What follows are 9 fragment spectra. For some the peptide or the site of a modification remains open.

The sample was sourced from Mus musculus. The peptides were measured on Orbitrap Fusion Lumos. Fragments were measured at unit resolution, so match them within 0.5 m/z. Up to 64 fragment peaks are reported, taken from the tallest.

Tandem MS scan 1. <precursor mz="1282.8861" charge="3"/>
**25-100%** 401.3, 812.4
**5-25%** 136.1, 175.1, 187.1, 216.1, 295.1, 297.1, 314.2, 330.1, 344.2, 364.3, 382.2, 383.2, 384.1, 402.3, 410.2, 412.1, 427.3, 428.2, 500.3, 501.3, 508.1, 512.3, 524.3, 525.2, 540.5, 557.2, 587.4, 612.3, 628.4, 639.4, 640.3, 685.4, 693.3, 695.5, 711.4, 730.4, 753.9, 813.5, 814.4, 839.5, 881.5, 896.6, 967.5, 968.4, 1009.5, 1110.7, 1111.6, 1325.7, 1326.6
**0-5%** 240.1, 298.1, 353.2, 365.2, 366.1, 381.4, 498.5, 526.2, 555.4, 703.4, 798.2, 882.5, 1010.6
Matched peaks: no ion series assigned
Candidates, best first: not identified
Precursor neutral mass: 3845.636 Da

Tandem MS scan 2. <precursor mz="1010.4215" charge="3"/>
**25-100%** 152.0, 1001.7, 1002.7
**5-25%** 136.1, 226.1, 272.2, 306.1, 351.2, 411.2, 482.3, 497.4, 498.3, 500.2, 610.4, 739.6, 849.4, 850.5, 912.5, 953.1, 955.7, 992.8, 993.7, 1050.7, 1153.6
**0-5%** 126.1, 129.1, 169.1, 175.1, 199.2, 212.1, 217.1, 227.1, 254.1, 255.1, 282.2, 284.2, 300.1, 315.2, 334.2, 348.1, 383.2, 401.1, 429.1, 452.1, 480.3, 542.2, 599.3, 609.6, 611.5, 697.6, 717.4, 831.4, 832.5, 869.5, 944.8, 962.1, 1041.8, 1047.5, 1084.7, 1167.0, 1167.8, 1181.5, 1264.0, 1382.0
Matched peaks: no ion series assigned
Candidates, best first: unknown
Precursor neutral mass: 3028.243 Da

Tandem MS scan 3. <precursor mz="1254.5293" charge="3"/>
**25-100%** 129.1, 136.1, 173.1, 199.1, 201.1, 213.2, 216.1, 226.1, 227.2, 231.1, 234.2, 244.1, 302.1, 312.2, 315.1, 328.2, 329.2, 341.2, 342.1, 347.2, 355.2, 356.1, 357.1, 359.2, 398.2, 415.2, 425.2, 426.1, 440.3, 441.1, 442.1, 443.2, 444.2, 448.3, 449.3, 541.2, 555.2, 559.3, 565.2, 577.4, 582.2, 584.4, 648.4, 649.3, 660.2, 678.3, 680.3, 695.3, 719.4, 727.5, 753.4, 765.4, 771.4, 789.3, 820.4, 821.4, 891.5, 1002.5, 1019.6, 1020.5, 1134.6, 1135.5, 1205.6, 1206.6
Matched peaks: no ion series assigned
Candidates, best first: no peptide assigned
Precursor neutral mass: 3760.566 Da

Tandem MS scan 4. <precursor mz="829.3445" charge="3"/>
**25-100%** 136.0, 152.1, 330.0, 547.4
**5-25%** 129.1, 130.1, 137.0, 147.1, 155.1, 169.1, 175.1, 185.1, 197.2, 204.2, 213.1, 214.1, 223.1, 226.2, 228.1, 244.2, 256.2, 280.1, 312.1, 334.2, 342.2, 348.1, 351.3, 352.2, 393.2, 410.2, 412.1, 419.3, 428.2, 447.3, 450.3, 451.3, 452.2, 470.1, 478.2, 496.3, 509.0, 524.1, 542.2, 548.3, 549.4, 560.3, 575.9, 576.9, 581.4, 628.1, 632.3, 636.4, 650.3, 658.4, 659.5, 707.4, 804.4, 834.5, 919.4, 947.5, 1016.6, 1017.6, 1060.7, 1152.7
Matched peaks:
147.1,y1 +K
204.2,y2 +G
351.3,y3 +F
450.3,y4 +V
547.4,y5 +P
804.4,y7 +EQ
919.4,y8 +D
1016.6,y9 +P
412.1,b3 +EDS(+79.97)
129.1,y1-H2O
334.2,y3-NH3
658.4,y6-NH3
524.1,b5-H3PO4
581.4,b6-H3PO4
509.0,y9 2+ or b4
636.4,y12 2+ or b13-H3PO4 2+
1017.6,y9 13C
Candidates, best first:
1. EDS(+79.97)PLGS(+79.97)PGSQPGTPDEQPVFGK | 55%
2. EDSPLGS(+79.97)PGS(+79.97)QPGTPDEQPVFGK | 15%
3. EDSPLGS(+79.97)PGSQPGT(+79.97)PDEQPVFGK | 10%
4. EDSPLGSPGS(+79.97)QPGT(+79.97)PDEQPVFGK | 5%
Precursor neutral mass: 2485.012 Da

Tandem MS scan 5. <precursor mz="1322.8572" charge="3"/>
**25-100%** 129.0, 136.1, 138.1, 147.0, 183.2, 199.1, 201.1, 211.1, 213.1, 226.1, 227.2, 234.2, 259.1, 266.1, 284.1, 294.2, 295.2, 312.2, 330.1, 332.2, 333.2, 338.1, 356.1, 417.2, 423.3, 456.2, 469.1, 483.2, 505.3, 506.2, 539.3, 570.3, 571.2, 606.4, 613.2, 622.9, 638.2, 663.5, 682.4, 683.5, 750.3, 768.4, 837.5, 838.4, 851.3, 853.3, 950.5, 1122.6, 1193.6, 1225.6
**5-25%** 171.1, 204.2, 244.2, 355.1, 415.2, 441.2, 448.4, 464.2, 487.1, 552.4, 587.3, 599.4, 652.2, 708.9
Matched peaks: no ion series assigned
Candidates, best first: unidentified
Precursor neutral mass: 3965.550 Da

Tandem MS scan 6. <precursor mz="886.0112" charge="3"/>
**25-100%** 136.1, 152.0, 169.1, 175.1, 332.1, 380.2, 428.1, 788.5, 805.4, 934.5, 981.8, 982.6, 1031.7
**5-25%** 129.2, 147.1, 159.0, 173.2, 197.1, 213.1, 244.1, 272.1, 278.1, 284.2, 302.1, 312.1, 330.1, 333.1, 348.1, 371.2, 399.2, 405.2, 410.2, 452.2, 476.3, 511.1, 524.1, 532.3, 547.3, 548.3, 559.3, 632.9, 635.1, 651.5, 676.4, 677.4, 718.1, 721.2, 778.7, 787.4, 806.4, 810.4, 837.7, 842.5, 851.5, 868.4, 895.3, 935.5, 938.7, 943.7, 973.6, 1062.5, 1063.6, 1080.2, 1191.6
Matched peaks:
175.1,y1 +R
405.2,y3 +TE
476.3,y4 +A
547.3,y5 +A
676.4,y6 +E
805.4,y7 +E
934.5,y8 +E
1062.5,y9 +K
1191.6,y10 +E
718.1,y12 2+ +DQ
302.1,b3 +VSD
399.2,b4 +P
169.1,b2-H2O
981.8,b17-H2O 2+
159.0,a2
806.4,y7 13C
935.5,y8 13C
1063.6,y9 13C
Candidates, best first:
1. VSDPVSSS(+79.97)ESS(+79.97)DQEKEEEAATER | 25%
2. VSDPVSSS(+79.97)ES(+79.97)SDQEKEEEAATER | 25%
3. VSDPVSSSES(+79.97)S(+79.97)DQEKEEEAATER | 10%
4. VSDPVSS(+79.97)SES(+79.97)SDQEKEEEAATER | 5%
Precursor neutral mass: 2655.012 Da

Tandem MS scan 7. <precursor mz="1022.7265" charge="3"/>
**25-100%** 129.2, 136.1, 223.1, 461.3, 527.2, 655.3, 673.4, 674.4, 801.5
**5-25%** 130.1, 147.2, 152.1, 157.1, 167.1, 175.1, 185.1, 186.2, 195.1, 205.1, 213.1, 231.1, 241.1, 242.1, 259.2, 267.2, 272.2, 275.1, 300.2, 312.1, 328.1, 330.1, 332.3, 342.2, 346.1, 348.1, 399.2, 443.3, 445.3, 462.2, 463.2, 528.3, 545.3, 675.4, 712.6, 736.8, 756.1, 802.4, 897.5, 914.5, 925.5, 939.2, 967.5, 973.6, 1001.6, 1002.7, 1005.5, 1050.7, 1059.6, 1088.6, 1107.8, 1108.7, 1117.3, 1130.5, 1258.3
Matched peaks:
147.2,y1 +K
275.1,y2 +K
332.3,y3 +G
461.3,y4 +E
673.4,y6 +PD
801.5,y7 +K
914.5,y8 +L
1001.6,y9 +S
1130.5,y10 +E
259.2,b2 +EE
346.1,b3 +S
129.2,y1-H2O
443.3,y4-H2O
655.3,y6-H2O
241.1,b2-H2O
328.1,b3-H2O
231.1,a2 or y4 2+
136.1,imm. Y
674.4,y6 13C
802.4,y7 13C
1002.7,y9 13C
Candidates, best first:
1. EESYES(+79.97)S(+79.97)GEHESLT(+79.97)MESLKPDEGKK | 30%
2. EESYES(+79.97)SGEHES(+79.97)LT(+79.97)MESLKPDEGKK | 20%
3. EESYESS(+79.97)GEHES(+79.97)LT(+79.97)MESLKPDEGKK | 15%
4. EESYES(+79.97)S(+79.97)GEHES(+79.97)LTMESLKPDEGKK | 15%
Precursor neutral mass: 3065.158 Da

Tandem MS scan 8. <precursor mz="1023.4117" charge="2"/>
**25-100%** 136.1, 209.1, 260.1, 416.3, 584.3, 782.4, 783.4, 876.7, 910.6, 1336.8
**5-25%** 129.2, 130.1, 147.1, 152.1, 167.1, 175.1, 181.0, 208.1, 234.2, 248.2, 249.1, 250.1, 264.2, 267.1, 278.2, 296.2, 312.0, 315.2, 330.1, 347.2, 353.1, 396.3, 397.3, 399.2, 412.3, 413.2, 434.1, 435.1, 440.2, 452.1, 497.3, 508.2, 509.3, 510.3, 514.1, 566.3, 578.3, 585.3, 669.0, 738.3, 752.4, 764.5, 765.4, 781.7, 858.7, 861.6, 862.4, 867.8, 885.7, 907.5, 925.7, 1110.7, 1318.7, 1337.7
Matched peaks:
175.1,y1 +R
416.3,y4 +PGS
584.3,y6 +PA
782.4,y8 +PT
910.6,y9 +K
1110.7,y11 +SL
1336.8,y13 +PE
669.0,y13 2+
752.4,y14 2+ +S(+79.97)
209.1,b2 +HA
399.2,y4-NH3
566.3,y6-H2O
764.5,y8-H2O
1318.7,y13-H2O
278.2,b3-H3PO4
181.0,a2
585.3,y6 13C
783.4,y8 13C
1337.7,y13 13C
Candidates, best first:
1. HAS(+79.97)S(+79.97)S(+79.97)PESLKPTPAPGSR | 98%
Error: +1.5 ppm; Intensity explained: 43%; Precursor neutral mass: 2044.809 Da

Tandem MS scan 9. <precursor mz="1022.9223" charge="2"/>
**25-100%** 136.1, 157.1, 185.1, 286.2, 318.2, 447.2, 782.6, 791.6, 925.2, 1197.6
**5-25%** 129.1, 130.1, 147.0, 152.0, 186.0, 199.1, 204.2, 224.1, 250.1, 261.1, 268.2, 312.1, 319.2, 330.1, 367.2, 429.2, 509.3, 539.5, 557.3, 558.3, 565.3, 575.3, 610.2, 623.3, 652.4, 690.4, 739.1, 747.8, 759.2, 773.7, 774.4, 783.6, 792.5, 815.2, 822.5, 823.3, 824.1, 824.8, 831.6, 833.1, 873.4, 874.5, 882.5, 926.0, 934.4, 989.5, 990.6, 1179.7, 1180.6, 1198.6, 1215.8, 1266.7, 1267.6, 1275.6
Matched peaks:
147.0,y1 +K
204.2,y2 +G
261.1,y3 +G
318.2,y4 +G
447.2,y5 +E
575.3,y6 +Q
690.4,y7 +D
185.1,b2 +SP
286.2,b3 +T
129.1,y1-H2O
429.2,y5-H2O
557.3,y6-H2O
558.3,y6-NH3
873.4,y9-H3PO4
1197.6,y12-H3PO4
268.2,b3-H2O
565.3,b6-H2O
652.4,b7-H3PO4
157.1,a2
874.5,y9-H3PO4 13C
Candidates, best first:
1. SPTPSLS(+79.97)PARNS(+79.97)DQEGGGK | 65%
2. SPTPS(+79.97)LS(+79.97)PARNSDQEGGGK | 10%
3. SPTPS(+79.97)LSPARNS(+79.97)DQEGGGK | 10%
4. SPT(+79.97)PSLS(+79.97)PARNSDQEGGGK | 5%
Precursor neutral mass: 2043.830 Da